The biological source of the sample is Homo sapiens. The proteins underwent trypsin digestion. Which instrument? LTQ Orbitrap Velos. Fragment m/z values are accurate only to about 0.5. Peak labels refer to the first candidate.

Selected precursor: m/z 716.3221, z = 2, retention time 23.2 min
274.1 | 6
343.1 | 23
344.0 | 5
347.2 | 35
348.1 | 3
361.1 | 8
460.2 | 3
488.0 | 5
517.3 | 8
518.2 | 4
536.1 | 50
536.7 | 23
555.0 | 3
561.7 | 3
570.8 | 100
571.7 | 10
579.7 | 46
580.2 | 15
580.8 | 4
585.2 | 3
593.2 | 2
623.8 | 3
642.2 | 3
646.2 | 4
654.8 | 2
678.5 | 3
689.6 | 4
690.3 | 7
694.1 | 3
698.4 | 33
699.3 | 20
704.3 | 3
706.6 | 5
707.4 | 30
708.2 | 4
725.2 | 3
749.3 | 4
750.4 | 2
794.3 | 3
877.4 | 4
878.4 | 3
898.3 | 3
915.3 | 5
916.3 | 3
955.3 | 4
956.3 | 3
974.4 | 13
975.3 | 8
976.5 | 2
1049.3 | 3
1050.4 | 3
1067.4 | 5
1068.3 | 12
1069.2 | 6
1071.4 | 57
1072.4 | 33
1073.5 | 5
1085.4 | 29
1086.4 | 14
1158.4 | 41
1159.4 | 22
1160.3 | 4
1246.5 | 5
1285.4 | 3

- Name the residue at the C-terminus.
  Lysine, symbol K.

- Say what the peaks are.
  b2: 274.1
b3-H2O: 343.1
y3: 347.2
b3: 361.1
y4: 460.2
y5: 517.3
y5 isotope: 518.2
y10²⁺: 536.1
y11-H2O²⁺: 570.8
y11²⁺: 579.7
y6: 646.2
prec-H2O²⁺: 707.4
y7: 749.3
y7 isotope: 750.4
y8: 877.4
b8-NH3: 898.3
b8: 915.3
b8 isotope: 916.3
b9-NH3: 955.3
y9: 974.4
y9 isotope: 975.3
b10-H2O: 1067.4
b10-NH3: 1068.3
b10-NH3 isotope: 1069.2
y10: 1071.4
y10 isotope: 1072.4
b10: 1085.4
b10 isotope: 1086.4
y11: 1158.4
y11 isotope: 1159.4
b12: 1285.4

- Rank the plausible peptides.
  - WSSPPQCEGLPCK: 99%

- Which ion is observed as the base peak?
  That peak, m/z 570.8, is y11-H2O²⁺: the last 11 residues (SPPQCEGLPCK), charge 2+ after loss of water.

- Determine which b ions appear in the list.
  b2, b3, b8, b10 and b12.

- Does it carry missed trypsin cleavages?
  Missed sites: 0.